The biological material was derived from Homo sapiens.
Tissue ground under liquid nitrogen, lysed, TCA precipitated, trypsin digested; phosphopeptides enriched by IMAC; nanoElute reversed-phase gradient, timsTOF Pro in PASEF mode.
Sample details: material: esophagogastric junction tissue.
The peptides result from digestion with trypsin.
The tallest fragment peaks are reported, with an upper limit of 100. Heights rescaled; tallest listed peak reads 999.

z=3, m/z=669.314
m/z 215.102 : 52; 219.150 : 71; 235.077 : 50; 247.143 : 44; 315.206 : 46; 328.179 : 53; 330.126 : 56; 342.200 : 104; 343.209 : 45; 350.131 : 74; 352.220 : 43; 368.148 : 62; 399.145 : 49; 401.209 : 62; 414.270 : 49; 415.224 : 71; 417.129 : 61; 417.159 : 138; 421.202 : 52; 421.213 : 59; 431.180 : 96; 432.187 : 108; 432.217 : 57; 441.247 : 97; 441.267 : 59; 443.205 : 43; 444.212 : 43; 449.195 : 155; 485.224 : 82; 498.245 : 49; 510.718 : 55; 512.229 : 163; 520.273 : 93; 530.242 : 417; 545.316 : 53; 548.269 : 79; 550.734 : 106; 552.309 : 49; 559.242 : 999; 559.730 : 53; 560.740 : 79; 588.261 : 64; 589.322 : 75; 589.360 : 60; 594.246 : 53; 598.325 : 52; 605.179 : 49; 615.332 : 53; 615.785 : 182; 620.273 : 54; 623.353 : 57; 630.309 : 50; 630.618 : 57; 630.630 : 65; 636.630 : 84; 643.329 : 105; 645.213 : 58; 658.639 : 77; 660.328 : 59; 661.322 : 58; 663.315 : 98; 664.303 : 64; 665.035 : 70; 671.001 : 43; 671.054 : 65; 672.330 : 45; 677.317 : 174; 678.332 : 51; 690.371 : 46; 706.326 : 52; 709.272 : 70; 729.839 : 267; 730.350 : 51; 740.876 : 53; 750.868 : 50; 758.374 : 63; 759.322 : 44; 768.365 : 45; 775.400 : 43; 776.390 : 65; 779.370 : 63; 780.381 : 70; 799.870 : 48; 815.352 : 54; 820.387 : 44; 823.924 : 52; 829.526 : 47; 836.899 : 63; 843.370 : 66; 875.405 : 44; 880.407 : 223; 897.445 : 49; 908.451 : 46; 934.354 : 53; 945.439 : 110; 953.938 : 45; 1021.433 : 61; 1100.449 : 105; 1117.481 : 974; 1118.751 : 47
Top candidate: VFSDVDLIPMNDHNAYR
Assignment confidence: very strong, 99%
Modifications: none | Elemental formula: C88H132N24O28S | Calculated mass: 2004.9364 Da | Matched intensity: 49% | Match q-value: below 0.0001 | Protein's organism: Homo sapiens | Observed mass: 2004.920 Da | Peptide ends: one end was not made by the enzyme | Residues the ladder does not order: M10-D12, H13-R17
Identified fragments:
  215.102 int(DV)
  219.150 a_2+
  247.143 b_2+
  330.126 int(DVD)
  342.200 int(DLI)
  350.131 int(FSD)
  417.159 int(SDVD)
  441.267 int(VDLI)
  449.195 b_4+
  510.718 y_8++
  520.273 a_5+
  548.269 b_5+
  550.734 y_9-NH3++
  559.242 y_9++
  615.785 y_10++
  660.328 y_5+
  663.315 parent-H2O+++
  672.330 y_11++
  709.272 int(PMNDHN)
  729.839 y_12++
  758.374 b_7-H2O+
  776.390 b_7+
  779.370 y_13++
  836.899 y_14++
  880.407 y_15++
  945.439 y_16-NH3++
  953.938 y_16++
  1100.449 y_9-NH3+
  1117.481 y_9+